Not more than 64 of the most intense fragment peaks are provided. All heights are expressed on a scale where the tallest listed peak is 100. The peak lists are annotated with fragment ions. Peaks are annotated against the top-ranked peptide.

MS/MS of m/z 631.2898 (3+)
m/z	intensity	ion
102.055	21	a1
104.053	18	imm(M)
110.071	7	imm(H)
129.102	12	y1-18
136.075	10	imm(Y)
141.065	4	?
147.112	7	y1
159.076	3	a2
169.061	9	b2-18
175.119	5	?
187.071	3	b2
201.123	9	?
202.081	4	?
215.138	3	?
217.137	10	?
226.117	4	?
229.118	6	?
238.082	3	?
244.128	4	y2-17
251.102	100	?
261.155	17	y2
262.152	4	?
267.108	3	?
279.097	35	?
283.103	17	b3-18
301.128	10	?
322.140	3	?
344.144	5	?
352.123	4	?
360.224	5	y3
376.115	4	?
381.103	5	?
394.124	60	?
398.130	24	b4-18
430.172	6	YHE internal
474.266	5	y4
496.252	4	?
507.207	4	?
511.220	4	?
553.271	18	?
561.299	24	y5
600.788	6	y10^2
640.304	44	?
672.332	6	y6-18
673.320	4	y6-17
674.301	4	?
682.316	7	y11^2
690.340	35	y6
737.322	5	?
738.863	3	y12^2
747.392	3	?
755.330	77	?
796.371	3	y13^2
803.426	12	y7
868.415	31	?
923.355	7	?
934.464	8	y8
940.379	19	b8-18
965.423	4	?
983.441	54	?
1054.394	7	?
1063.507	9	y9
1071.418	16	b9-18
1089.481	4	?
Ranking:
- EGNDLYHEMIESNVNK (99%)
Modified residues: none; Theoretical neutral mass: 1890.8418 Da; Error: +3.1 ppm; Bonds covered: 14 of 15; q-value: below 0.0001; Observed mass: 1890.848 Da
Likely interfering peptide: DYDLDSGSFSR, 2+, precursor 631.27. Ions: y1 at 175.119, y2 at 262.152, b2 at 279.097, b3 at 394.124, y4 at 496.252, b4 at 507.207, y5 at 553.271, y6 at 640.304, y7 at 755.330, y8 at 868.415, y9 at 983.441

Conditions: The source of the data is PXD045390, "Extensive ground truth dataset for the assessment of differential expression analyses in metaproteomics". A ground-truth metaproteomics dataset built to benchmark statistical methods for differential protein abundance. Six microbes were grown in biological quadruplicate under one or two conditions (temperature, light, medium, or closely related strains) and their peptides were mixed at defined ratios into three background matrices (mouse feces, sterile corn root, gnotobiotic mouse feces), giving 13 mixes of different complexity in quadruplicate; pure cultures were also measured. The proteins underwent trypsin digestion. Acquisition details: instrument Orbitrap Exploris 480, fragmentation HCD.